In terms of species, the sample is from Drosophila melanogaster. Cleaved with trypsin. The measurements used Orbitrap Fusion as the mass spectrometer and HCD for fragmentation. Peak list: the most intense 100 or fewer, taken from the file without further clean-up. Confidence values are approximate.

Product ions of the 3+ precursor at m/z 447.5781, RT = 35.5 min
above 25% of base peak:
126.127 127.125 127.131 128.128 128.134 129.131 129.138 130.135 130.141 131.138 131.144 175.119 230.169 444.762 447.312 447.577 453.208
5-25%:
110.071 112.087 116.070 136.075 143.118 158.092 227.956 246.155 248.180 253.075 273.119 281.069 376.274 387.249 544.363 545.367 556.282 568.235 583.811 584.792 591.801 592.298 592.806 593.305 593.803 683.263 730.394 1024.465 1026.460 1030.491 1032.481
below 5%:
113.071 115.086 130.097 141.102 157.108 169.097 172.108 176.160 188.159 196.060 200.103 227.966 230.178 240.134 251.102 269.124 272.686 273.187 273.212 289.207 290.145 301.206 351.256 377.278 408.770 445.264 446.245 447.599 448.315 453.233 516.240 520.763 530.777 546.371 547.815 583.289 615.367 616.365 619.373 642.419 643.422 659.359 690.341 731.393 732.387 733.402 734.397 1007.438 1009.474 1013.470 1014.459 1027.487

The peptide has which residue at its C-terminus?
Arginine (R)

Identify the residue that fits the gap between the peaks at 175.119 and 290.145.
The two peaks differ by 115.026; this matches aspartate (D), residue mass 115.027.

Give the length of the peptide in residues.
7 residues in total.

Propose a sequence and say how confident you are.
[TMT6plex]-AK[TMT6plex]DDYDR
Probability: 99%
Alternatives: none in contention

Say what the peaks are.
reporter = 131.138; reporter = 129.138; y1 = 175.119; reporter = 128.128; reporter = 126.127; reporter = 129.131; reporter = 128.134; b4++ = 444.762; reporter = 127.131; precursor+++ = 447.577; reporter = 131.144; reporter = 127.125; y3 = 453.208; reporter = 130.141; whole tag = 230.169; reporter = 130.135; Imm-Y = 136.075; y4 = 568.235; b3++ = 387.249; Imm-R-NH3 = 112.087; y2-NH3 = 273.119; y1-NH3 = 158.092; b6++ = 583.811; y5 = 683.263; y2 = 290.145; b4++ iso1 = 445.264; y1-H2O = 157.108; b1 = 301.206; y6++ = 520.763; a1 = 273.212

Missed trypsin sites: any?
Yes; the enzyme missed 1, after K2.